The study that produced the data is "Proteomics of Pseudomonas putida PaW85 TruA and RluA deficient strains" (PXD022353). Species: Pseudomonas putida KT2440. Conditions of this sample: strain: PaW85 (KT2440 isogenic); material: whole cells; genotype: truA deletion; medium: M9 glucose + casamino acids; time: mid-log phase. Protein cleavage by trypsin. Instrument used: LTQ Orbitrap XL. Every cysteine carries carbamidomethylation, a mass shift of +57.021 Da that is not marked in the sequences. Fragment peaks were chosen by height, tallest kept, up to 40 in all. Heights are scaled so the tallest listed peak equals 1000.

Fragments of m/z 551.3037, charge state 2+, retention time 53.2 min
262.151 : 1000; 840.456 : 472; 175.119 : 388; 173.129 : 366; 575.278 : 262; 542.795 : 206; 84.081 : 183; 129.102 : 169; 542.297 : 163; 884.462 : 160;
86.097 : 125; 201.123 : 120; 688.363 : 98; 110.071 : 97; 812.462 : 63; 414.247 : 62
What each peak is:
175.119 → y1 +R
262.151 → y2 +S
575.278 → y5 +PSE
688.363 → y6 +I
201.123 → b2 +SL
414.247 → b4 +GR
840.456 → b8
884.462 → y8-NH3
173.129 → a2
812.462 → a8
542.297 → p-H2O^2+
542.795 → p-NH3^2+
86.097 → Imm-L/I
Suggested sequence: SLGRIPSESR (prob. 99%)
Modifications: none; Chemical formula: C45H80N16O16; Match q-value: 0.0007; Protein match: Tetratricopeptide repeat protein (PP_1787, Q88LY9); Location: 287-296; Organism: Pseudomonas putida; Precursor neutral mass: 1100.593 Da; Residues whose order the peaks leave open: S1-L2, G3-R4, P6-E8